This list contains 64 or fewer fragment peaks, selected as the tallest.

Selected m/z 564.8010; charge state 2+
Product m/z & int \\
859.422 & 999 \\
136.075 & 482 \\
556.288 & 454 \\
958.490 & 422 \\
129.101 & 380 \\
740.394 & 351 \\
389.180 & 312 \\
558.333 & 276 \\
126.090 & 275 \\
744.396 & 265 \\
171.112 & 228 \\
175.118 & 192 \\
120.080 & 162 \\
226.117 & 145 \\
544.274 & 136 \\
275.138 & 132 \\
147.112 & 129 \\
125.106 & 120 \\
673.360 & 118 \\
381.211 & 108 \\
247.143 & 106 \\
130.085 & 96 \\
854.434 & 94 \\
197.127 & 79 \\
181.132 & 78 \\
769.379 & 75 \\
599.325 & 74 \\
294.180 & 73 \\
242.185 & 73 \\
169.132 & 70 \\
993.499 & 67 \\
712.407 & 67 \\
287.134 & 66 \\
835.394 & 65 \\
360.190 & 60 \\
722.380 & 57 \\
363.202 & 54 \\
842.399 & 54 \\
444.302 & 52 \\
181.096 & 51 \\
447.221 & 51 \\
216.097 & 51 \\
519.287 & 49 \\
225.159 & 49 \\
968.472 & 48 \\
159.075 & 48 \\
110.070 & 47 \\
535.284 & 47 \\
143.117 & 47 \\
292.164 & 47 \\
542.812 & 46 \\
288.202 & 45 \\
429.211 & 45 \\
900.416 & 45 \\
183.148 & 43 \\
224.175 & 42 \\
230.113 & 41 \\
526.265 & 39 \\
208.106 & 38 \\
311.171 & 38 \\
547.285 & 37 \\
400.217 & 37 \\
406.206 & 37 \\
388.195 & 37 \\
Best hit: (ac)-KVDADGNVIR
Estimated confidence: probable
Elemental formula: C47H81N15O17; Precursor mass error: -5.3 ppm; Matched intensity: 39%; Protein match: Aconitase (Fjoh_1951, A5FII7)
Peaks accounted for: {"143.117": "a1", "171.112": "b1", "175.118": "y1", "242.185": "a2", "288.202": "y2", "556.288": "parent-NH3++", "558.333": "y5", "673.360": "y6", "744.396": "y7", "842.399": "y8-NH3", "859.422": "y8", "958.490": "y9"}

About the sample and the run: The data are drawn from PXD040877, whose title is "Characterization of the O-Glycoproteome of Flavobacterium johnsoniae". Material from Flavobacterium johnsoniae UW101 was analysed. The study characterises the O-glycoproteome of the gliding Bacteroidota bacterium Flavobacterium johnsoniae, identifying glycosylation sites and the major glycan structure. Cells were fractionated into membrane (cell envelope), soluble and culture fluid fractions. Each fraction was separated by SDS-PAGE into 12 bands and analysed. Conditions of this sample: strain: UW101; material: soluble fraction; extract: SDS-PAGE gel bands, trypsin digest. Enzyme: trypsin. Acquisition was done on Orbitrap Fusion Lumos.